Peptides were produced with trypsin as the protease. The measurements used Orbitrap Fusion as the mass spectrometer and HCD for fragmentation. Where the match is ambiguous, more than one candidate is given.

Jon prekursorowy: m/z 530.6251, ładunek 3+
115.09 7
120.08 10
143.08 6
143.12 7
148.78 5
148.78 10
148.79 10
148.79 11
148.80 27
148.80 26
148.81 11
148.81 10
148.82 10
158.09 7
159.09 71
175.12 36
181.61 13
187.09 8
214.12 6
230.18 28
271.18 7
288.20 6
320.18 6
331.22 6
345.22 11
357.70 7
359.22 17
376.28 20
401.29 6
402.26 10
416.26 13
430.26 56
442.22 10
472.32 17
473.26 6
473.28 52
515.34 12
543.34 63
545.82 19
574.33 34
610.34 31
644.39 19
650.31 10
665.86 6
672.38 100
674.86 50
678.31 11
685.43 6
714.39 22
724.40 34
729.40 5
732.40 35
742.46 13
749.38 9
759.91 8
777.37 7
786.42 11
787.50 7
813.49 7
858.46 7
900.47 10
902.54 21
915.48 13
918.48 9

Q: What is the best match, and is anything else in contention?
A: [TMT6plex]-EALEWGTTGAGLR (almost certain)

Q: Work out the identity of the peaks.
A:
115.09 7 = ?
120.08 10 = ?
143.08 6 = ?
143.12 7 = ?
148.78 5 = ?
148.78 10 = ?
148.79 10 = ?
148.79 11 = ?
148.80 27 = ?
148.80 26 = ?
148.81 11 = ?
148.81 10 = ?
148.82 10 = ?
158.09 7 = y1-NH3
159.09 71 = imm. W
175.12 36 = y1
181.61 13 = ?
187.09 8 = ?
214.12 6 = ?
230.18 28 = ?
271.18 7 = y2-NH3
288.20 6 = y2
320.18 6 = ?
331.22 6 = ?
345.22 11 = y3
357.70 7 = y8-H2O++
359.22 17 = ?
376.28 20 = ?
401.29 6 = ?
402.26 10 = ?
416.26 13 = y4
430.26 56 = ?
442.22 10 = ?
472.32 17 = ?
473.26 6 = ?
473.28 52 = y5
515.34 12 = a3
543.34 63 = b3
545.82 19 = ?
574.33 34 = y6
610.34 31 = ?
644.39 19 = ?
650.31 10 = ?
665.86 6 = ?
672.38 100 = b4
674.86 50 = ?
678.31 11 = ?
685.43 6 = ?
714.39 22 = y8-H2O
724.40 34 = ?
729.40 5 = ?
732.40 35 = y8
742.46 13 = ?
749.38 9 = ?
759.91 8 = ?
777.37 7 = ?
786.42 11 = ?
787.50 7 = ?
813.49 7 = ?
858.46 7 = b5
900.47 10 = y9-H2O
902.54 21 = ?
915.48 13 = b6
918.48 9 = y9

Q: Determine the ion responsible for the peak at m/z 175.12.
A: For m/z 175.12, the assignment is y1: the last residue (R), charge 1+.